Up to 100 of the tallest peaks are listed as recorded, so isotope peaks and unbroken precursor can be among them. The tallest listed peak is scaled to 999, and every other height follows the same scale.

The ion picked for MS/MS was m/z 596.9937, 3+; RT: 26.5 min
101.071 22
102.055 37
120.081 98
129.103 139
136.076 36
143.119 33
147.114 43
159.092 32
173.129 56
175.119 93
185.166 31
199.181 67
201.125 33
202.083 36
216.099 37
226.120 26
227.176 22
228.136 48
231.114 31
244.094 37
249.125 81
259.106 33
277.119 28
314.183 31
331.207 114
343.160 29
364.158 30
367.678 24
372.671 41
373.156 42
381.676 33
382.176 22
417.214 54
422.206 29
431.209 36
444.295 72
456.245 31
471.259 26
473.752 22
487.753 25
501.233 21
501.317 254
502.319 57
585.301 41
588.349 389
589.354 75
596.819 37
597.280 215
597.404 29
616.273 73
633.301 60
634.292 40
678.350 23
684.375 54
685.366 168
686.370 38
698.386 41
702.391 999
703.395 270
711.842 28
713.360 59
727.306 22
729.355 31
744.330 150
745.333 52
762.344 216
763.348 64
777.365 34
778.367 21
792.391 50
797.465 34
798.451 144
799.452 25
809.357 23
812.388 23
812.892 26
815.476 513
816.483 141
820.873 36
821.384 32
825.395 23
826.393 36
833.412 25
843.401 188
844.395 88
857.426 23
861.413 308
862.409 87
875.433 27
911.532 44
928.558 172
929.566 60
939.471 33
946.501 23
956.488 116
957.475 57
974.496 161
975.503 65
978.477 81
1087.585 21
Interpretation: EFNKDQVLINSGIGVR
Est. probability: 99%
Modified residues: none
Intensity explained: 78%
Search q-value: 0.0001
Measured neutral mass: 1787.959 Da
Matched peaks: 175.119 y1, 331.207 y3, 444.295 y4, 501.317 y5, 588.349 y6, 702.391 y7, 815.476 y8, 928.558 y9, 277.119 b2, 634.292 b5, 762.344 b6, 381.676 b6(2+), 861.413 b7, 431.209 b7(2+), 974.496 b8, 487.753 b8(2+), 1087.585 b9, 314.183 y3-NH3, 684.375 y7-H2O, 685.366 y7-NH3, 797.465 y8-H2O, 798.451 y8-NH3, 911.532 y9-NH3, 259.106 b2-H2O, 373.156 b3-H2O, 616.273 b5-H2O, 744.330 b6-H2O, 372.671 b6-H2O(2+), 843.401 b7-H2O, 422.206 b7-H2O(2+), 956.488 b8-H2O, 957.475 b8-NH3, 102.055 a1, 249.125 a2, 833.412 a7, 946.501 a8, 199.181 int LI-CO, 202.083 int NS, 216.099 int DQ-CO, 227.176 int LI, 228.136 int QV, 244.094 int DQ, 343.160 int DQV, 456.245 int DQVL, 471.259 int KDQV, 101.071 imm Q, 120.081 imm F, 382.176 b6(2+)+i, 502.319 y5+i, 589.354 y6+i, 686.370 y7-NH3+i, 703.395 y7+i, 745.333 b6-H2O+i, 763.348 b6+i, 799.452 y8-NH3+i, 816.483 y8+i, 862.409 b7+i, 929.566 y9+i, 975.503 b8+i

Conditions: Species listed for the study: Nitratidesulfovibrio vulgaris str. Hildenborough and Methanococcus maripaludis S2. Digestion enzyme: trypsin. Recorded with HCD fragmentation (instrument: Orbitrap Exploris 480).